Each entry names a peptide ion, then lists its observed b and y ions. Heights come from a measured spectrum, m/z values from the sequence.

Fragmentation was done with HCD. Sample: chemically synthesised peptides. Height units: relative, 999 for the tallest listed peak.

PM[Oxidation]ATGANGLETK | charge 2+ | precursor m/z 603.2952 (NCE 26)
147.1128 218 y1+
245.0954 999 b2+
248.1605 500 y2+
316.1326 395 b3+
377.2031 121 y3+
417.1802 214 b4+
481.2511 60 y10++
545.2388 120 b6+
547.3086 230 y5+
554.7688 164 y11++
661.3515 137 y6+
789.4101 310 y8+
890.4578 297 y9+
958.4299 131 b10+
961.4949 706 y10+
1108.5303 145 y11+

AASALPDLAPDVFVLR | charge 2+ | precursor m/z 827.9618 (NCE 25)
143.0815 7 b2+
175.1190 5 y1+
230.1135 25 b3+
288.2030 6 y2+
301.1506 197 b4+
414.2347 299 b5+
511.2875 9 b6+
534.3398 11 y4+
621.3481 252 y11++
626.3144 13 b7+
633.4083 18 y5+
677.8901 78 y12++
713.4086 1 y13++
739.3985 30 b8+
748.4352 3 y6+
756.9247 4 y14++
810.4356 33 b9+
845.4880 183 y7+
916.5251 106 y8+
1029.6091 43 y9+
1121.5837 3 b12+
1144.6361 24 y10+
1241.6888 999 y11+
1354.7729 25 y12+
1425.8101 1 y13+

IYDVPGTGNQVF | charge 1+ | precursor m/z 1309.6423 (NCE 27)
166.0863 1 y1+
277.1547 8 b2+
392.1816 63 b3+
393.2133 3 y3+
491.2500 18 b4+
507.2562 4 y4+
564.2776 2 y5+
588.3028 11 b5+
645.3243 1 b6+
665.3253 13 y6+
722.3468 8 y7+
746.3719 16 b7+
803.3934 13 b8+
819.3995 999 y8+
917.4363 19 b9+
918.4680 53 y9+
1033.4949 4 y10+
1045.4949 65 b10+
1144.5634 48 b11+
1196.5582 2 y11+

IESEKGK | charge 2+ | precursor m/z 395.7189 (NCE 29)
147.1128 165 y1+
204.1343 160 y2+
243.1339 175 b2+
332.2292 300 y3+
548.3038 999 y5+
677.3464 844 y6+

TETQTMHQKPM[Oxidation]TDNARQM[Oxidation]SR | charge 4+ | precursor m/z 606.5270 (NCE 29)
231.0975 534 b2+
332.1452 68 b3+
439.7167 121 y7++
446.8678 67 y11+++
489.5661 60 y12+++
561.2515 45 b5+
577.9387 231 y14+++
621.6188 171 y15+++
655.3013 277 y16+++
669.7981 247 y11++
697.9875 130 y17+++
731.6701 999 y18+++
774.6843 77 y19+++
797.8749 73 y13++
866.4043 68 y14++

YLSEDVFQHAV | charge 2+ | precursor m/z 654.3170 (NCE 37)
118.0863 27 y1+
189.1234 38 y2+
277.1547 398 b2+
326.1823 999 y3+
364.1867 64 b3+
454.2408 111 y4+
601.3093 154 y5+
700.3777 82 y6+
944.4472 46 y8+
1031.4792 233 y9+

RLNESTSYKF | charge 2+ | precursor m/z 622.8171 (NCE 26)
166.0863 39 y1+
294.1812 182 y2+
384.2354 9 b3+
457.2445 30 y3+
513.2780 37 b4+
540.2776 42 b9++
544.2766 15 y4+
600.3100 25 b5+
701.3577 79 b6+
732.3563 21 y6+
788.3897 272 b7+
951.4531 999 b8+
975.4418 6 y8+
1079.5480 59 b9+